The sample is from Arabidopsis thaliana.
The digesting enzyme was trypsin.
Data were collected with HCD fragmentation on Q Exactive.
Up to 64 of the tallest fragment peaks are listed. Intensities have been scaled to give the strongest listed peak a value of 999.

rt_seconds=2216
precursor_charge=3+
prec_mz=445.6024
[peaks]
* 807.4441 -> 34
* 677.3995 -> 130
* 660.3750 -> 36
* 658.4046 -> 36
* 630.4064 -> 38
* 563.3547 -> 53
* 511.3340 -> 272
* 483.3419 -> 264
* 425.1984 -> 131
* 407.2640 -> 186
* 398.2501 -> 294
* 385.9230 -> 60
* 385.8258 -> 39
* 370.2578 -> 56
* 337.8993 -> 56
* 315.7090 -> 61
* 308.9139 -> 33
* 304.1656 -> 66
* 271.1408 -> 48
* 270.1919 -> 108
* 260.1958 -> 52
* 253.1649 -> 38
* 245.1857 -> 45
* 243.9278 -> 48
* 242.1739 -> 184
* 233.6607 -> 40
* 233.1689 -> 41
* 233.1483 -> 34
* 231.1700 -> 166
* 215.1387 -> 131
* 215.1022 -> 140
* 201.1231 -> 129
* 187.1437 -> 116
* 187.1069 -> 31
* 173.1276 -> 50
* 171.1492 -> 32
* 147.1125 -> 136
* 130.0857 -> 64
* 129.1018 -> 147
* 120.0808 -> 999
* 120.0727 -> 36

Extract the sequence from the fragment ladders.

Precursor (3+) at m/z 445.6024: neutral mass 1333.785 Da.

Start at 19.018 (water plus a proton) and follow the y series from the C-terminus:
y1 147.1125: +128.0947 = K
y2 260.1958: +113.0833 = L/I
y3 407.2640: +147.0682 = F
y 563.3547: +156.0907 = a gap consistent with R, or G + V
y 677.3995: +114.0448 = N
Subtracting the last y ion from MH+: 657.39 = a stretch of undetermined residues

b ions, from the N-terminus, starting at a proton (1.007):
b2 270.1919: +269.1846 = a gap consistent with L/I + R
b3 398.2501: +128.0582 = Q
b4 511.3340: +113.0839 = L/I
b5 658.4046: +147.0706 = F

Sequence with mass gaps: <gap 269.1846>QLFN<gap 156.0907>FLK. Leu and Ile weigh the same, so both are written L.

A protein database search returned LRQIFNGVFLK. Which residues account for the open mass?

269.1846: LR, 269.185 by calculation
156.0907: GV, 156.090 by calculation
The whole peptide comes to 1333.787 Da, against 1333.785 measured.

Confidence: very high
Peak annotations: y1 = 147.11; y2 = 260.20; y3 = 407.26; y5 = 563.35; y6 = 677.40; b2 = 270.19; b3 = 398.25; b4 = 511.33; b5 = 658.40; y1-H2O = 129.10; y1-NH3 = 130.09; y6-NH3 = 660.38; y7-NH3 = 807.44; b2-NH3 = 253.16; a3 = 370.26; a4 = 483.34; a5 = 630.41; internal NGV = 271.14; internal GVF = 304.17; imm. F = 120.08